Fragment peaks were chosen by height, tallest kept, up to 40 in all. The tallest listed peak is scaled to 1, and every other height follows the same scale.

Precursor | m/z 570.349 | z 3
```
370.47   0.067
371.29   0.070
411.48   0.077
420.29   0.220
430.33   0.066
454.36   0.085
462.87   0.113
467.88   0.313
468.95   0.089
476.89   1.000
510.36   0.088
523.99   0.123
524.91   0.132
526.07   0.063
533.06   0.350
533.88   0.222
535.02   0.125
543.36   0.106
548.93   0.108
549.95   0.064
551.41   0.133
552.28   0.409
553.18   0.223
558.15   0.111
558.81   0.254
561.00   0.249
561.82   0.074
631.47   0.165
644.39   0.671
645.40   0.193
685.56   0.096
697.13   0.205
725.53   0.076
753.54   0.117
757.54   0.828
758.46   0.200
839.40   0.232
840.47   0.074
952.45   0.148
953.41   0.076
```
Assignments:
y4 430.33
y5 543.36
y6 644.39
y7 757.54
b7 839.40
b7^2 420.29
b8 952.45
b8^2 476.89
b9^2 533.06
b12^2 697.13
b13^2 753.54
b8-H2O^2 467.88
b11-H2O^2 631.47
y6 M+1 645.40
y7 M+1 758.46
b7 M+1 840.47
b8 M+1 953.41
Match: QIQQLNNLITLLLGK, 99%
Molecular formula: C77H137N21O22
Backbone bonds with an ion: 7 of 14
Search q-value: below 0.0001
Source protein: Dynein beta chain, ciliary (CGI_10005381, K1PAG1)
Species: Magallana gigas

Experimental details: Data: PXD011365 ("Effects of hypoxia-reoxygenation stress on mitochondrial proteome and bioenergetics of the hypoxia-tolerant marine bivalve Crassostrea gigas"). Source species: Magallana gigas. Recorded for this sample: material: gill mitochondria; extract: phosphoprotein-enriched mitochondrial proteins. Proteolysis: trypsin. Low-resolution MS/MS; allow 0.5 m/z on fragment masses.